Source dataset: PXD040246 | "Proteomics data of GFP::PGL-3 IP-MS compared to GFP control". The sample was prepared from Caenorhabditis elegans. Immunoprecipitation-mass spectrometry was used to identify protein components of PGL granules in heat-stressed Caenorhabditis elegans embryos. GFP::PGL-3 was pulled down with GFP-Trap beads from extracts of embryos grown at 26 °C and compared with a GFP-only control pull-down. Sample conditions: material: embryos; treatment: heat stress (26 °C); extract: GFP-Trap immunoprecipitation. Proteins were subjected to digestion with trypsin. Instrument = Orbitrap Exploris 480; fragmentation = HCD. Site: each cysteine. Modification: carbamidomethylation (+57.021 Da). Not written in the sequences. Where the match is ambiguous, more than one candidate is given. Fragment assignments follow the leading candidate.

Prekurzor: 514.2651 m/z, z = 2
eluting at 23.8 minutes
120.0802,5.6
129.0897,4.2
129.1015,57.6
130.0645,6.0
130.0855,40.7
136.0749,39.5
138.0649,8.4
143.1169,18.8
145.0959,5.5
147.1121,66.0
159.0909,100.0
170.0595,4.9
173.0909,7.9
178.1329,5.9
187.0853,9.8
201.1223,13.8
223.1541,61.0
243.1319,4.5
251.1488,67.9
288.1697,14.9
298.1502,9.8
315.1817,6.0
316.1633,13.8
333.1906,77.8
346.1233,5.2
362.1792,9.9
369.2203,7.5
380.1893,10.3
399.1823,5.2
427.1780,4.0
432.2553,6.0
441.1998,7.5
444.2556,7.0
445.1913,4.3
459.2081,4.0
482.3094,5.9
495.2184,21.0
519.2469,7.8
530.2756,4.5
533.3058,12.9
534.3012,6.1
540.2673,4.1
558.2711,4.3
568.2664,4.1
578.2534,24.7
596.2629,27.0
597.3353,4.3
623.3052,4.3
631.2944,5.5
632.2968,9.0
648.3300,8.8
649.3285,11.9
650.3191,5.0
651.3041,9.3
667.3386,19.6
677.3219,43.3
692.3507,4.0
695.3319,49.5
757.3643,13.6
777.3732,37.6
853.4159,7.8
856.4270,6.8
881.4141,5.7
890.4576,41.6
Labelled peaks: y1 147.11, y2 333.19, y3 432.26, y4 533.31, y5 648.33, y6 777.37, y7 890.46, b2 251.15, b3 380.19, b4 495.22, b5 596.26, b6 695.33, b7 881.41, y1-H2O 129.10, y1-NH3 130.09, y2-H2O 315.18, y2-NH3 316.16, b3-H2O 362.18, b5-H2O 578.25, b6-H2O 677.32, a2 223.15, a5 568.27, a6 667.34, a7 853.42, int. TV 201.12, int. LE 243.13, int. EDT 346.12, int. EDTV 445.19, int. LEDT 459.21, imm W 159.09
Leading candidate: HLEDTVWK
Estimated confidence: very high, 99%
Modified residues: none; Chemical formula: C47H70N12O14; Mass error: +2.1 ppm; Bonds covered: 7 of 7; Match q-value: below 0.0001; Measured neutral mass: 1026.516 Da